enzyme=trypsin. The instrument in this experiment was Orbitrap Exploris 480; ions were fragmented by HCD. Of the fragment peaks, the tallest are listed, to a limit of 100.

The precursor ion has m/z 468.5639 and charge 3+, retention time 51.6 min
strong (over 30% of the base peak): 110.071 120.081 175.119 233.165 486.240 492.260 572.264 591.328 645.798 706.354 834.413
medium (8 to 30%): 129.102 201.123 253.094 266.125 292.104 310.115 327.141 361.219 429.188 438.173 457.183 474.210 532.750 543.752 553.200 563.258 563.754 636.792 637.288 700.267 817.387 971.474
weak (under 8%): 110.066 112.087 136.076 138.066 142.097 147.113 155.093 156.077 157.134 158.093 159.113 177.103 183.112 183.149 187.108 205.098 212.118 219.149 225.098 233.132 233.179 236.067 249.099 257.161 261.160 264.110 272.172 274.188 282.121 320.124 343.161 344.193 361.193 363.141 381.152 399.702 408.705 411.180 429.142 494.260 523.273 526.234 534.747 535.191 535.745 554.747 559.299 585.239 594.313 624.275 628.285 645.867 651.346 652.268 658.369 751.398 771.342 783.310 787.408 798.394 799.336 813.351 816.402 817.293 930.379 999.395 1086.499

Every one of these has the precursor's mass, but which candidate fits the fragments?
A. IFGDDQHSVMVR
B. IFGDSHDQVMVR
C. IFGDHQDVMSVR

The answer is C, IFGDHQDVMSVR. Per candidate, the matched b and y ions number 11 for A, 9 for B and 15 for C.

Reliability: very high, 99%
What each peak is:
110.071  imm(H)
112.087  imm(R-NH3)
120.081  imm(F)
158.093  y1-NH3
159.113  int(SV-CO)
175.119  y1
177.103  int(FG-CO)
187.108  int(SV)
205.098  int(FG)
225.098  int(DH-CO)
233.165  a2
253.094  int(DH)
257.161  y2-NH3
261.160  b2
266.125  int(HQ)
274.188  y2
310.115  int(GDH)
320.124  int(FGD)
343.161  int(QDV)
344.193  y3-NH3
361.219  y3
381.152  int(DHQ)
408.705  y7-H2O(2+)
438.173  int(GDHQ)
457.183  int(FGDH)
486.240  y8(2+)
492.260  y4
534.747  y9-H2O(2+)
543.752  y9(2+)
563.258  y10-H2O(2+)
563.754  y10-NH3(2+)
572.264  y10(2+)
591.328  y5
636.792  y11-H2O(2+)
637.288  y11-NH3(2+)
645.798  y11(2+)
706.354  y6
813.351  b7
816.402  y7-H2O
817.387  y7-NH3
834.413  y7
971.474  y8
1086.499  y9